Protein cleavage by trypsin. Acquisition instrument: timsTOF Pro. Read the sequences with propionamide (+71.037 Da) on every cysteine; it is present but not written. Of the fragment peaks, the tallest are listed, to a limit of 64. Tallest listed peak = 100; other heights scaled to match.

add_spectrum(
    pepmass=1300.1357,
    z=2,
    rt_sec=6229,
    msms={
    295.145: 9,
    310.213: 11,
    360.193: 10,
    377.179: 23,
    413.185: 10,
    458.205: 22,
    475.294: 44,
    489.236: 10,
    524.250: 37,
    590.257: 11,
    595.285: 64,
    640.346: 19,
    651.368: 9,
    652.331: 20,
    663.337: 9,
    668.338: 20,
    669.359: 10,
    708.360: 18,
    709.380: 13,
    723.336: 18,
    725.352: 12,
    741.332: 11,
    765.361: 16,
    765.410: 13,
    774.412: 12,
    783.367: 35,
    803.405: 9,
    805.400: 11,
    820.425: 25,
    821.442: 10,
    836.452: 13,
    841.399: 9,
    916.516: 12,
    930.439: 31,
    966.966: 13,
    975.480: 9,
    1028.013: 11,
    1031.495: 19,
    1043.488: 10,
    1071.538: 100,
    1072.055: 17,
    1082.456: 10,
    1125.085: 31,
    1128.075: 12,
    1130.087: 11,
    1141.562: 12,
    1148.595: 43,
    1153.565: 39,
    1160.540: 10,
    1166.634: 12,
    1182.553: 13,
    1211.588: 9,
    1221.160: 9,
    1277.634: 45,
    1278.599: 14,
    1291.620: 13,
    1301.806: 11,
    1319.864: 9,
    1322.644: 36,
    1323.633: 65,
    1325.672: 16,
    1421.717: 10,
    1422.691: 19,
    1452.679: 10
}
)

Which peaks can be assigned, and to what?
377.179 is y3; 524.250 is y4; 595.285 is y5; 708.360 is y6; 821.442 is y7; 1148.595 is y10; 1322.644 is y11; 1421.717 is y12; 1071.538 is y18^2; 295.145 is b2; 458.205 is b3; 668.338 is b5; 783.367 is b6; 930.439 is b7; 1031.495 is b8; 1277.634 is b10; 765.361 is b6-H2O; 1160.540 is b9-H2O; 1291.620 is precursor-NH3^2; 489.236 is internal YPLD

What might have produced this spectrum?
FFYPLDFTFVCPTEIIAFSDR
Estimated probability: 0.99

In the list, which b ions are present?
b2, b3, b5, b6, b7, b8 and b10.